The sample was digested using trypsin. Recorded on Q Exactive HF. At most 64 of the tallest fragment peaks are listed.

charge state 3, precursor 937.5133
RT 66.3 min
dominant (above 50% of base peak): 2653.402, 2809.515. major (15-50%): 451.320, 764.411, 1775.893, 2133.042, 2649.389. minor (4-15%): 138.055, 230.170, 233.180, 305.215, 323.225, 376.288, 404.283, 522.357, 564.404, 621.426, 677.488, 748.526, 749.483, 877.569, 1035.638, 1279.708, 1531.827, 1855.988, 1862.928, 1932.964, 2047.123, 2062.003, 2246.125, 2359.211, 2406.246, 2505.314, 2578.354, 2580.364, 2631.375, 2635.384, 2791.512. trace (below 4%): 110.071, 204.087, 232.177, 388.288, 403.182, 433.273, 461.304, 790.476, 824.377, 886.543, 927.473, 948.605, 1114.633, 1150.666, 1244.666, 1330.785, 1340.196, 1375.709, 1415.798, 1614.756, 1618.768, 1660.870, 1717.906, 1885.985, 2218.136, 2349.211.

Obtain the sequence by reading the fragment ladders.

Precursor m/z = 937.5133, charge = 3+, neutral mass = 2809.518 Da.

Series: y; read from: C-terminus; start: water plus a proton (19.018):
y1 451.320: +432.302 = K(+304.21)
y2 564.404: +113.084 = L/I
y3 677.488: +113.084 = L/I
y4 748.526: +71.038 = A
y5 877.569: +129.043 = E
y6 948.605: +71.036 = A
y7 1035.638: +87.033 = S
y8 1150.666: +115.028 = D
y9 1279.708: +129.042 = E
y? 2047.123: +767.415 = a gap (residues unknown)
Whole peptide (MH+) minus the last y ion: 763.40 = a gap (residues unknown)

b ladder, read from the N-terminal end, beginning with a proton (1.007):
b1 404.283: +403.276 = V with the terminal +304.21
b2 461.304: +57.021 = G
b? 764.411: +303.107 = a gap (residues unknown)
b? 927.473: +163.062 = Y
b? 1531.827: +604.354 = a gap (residues unknown)
b? 1660.870: +129.043 = E
b? 1775.893: +115.023 = D
b? 1862.928: +87.035 = S

What the steps support is [TMTpro]-VG[303.107 Da]Y[604.354 Da]EDSAEALLK[TMTpro]; they leave the rest open. I and L are not distinguished.

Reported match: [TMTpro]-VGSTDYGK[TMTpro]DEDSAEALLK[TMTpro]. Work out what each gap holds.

303.107 = STD (calculated 303.107)
604.354 = GK[TMTpro]D (calculated 604.351)
Calculated mass 2809.517 Da; observed 2809.518 Da.

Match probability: 99%
Peak annotations: 451.320 = y1+, 564.404 = y2+, 677.488 = y3+, 748.526 = y4+, 877.569 = y5+, 948.605 = y6+, 1035.638 = y7+, 1150.666 = y8+, 1279.708 = y9+, 2047.123 = y13+, 404.283 = b1+, 461.304 = b2+, 764.411 = b5+, 927.473 = b6+, 1531.827 = b9+, 1660.870 = b10+, 1775.893 = b11+, 1862.928 = b12+, 376.288 = a1+, 305.215 = tag ion